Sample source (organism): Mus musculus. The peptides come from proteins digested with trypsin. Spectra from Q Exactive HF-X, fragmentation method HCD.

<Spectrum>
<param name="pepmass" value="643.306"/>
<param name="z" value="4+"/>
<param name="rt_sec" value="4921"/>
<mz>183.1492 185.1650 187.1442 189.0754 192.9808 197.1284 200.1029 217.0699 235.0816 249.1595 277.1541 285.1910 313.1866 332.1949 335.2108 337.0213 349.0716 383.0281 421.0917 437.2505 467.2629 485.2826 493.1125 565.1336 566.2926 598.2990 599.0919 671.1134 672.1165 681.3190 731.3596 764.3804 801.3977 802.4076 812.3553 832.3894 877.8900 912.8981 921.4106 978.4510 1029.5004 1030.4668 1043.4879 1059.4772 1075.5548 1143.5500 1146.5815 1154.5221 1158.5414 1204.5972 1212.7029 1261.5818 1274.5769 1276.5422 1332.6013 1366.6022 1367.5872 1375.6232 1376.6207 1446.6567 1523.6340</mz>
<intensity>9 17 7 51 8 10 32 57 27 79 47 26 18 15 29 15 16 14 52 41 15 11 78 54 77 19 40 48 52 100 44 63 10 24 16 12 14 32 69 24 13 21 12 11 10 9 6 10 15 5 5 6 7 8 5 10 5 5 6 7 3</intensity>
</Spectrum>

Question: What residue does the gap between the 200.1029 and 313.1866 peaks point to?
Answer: The difference is 113.0837, which corresponds to leucine or isoleucine (L/I), residue mass 113.0841.

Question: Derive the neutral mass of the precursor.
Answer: M = (m/z − 1.00728) × 4 = 2569.195 Da.

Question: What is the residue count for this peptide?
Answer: It contains 23 residues.

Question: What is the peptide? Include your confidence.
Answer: AAGLATMISTMRPDIDNMDEYVR
Estimated confidence: 0.99

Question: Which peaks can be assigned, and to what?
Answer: 200.1029 b(3), 285.1910 a(4), 313.1866 b(4), 437.2505 y(3), 467.2629 b(6)-H2O, 566.2926 y(4), 598.2990 b(7)-H2O, 681.3190 y(5), 812.3553 y(6), 877.8900 y(14)++, 912.8981 y(15)-NH3++, 921.4106 y(15)++, 1043.4879 y(17)++, 1154.5221 y(9), 1204.5972 b(12), 1366.6022 y(11)

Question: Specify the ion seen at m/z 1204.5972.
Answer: The ion at m/z 1204.5972 is b(12), corresponding to the first 12 residues (AAGLATMISTMR), charge 1+.

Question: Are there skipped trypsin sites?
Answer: There are none.